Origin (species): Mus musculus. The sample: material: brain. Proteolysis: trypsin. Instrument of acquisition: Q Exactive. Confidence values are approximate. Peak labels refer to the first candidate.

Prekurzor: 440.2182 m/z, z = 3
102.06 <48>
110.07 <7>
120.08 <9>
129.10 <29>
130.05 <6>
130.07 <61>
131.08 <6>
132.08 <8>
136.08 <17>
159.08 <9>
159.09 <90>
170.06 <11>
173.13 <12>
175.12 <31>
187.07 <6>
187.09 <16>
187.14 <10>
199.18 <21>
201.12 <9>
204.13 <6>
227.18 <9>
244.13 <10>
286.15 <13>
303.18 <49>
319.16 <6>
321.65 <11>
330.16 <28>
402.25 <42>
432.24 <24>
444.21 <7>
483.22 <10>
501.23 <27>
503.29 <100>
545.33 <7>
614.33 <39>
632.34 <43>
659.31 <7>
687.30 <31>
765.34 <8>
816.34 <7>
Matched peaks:
ion	m/z
y(4)	503.29
imm(W)	159.09
y(2)	303.18
imm(E)	102.06
y(5)	632.34
y(3)	402.25
y(5)-H2O	614.33
y(1)	175.12
b(6)	687.30
b(5)	501.23
y(2)-NH3	286.15
int. TV-CO	173.13
b(2)	244.13
b(5)-H2O	483.22
int. DA-CO	159.08
int. TV	201.12
b(4)	444.21
a(6)	659.31
b(7)	816.34
int. DA	187.07
Assignment: KDAEGWETVQR (prob. 0.99)
Formula: C56H87N17O20; Monoisotopic mass: 1317.6313 Da; Precursor error: +1.1 ppm; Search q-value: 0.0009; Protein: S phase cyclin A-associated protein in the ER (Scaper, F8VQ70); Species: Mus musculus; Residues whose order the peaks leave open: K1-D2, A3-E4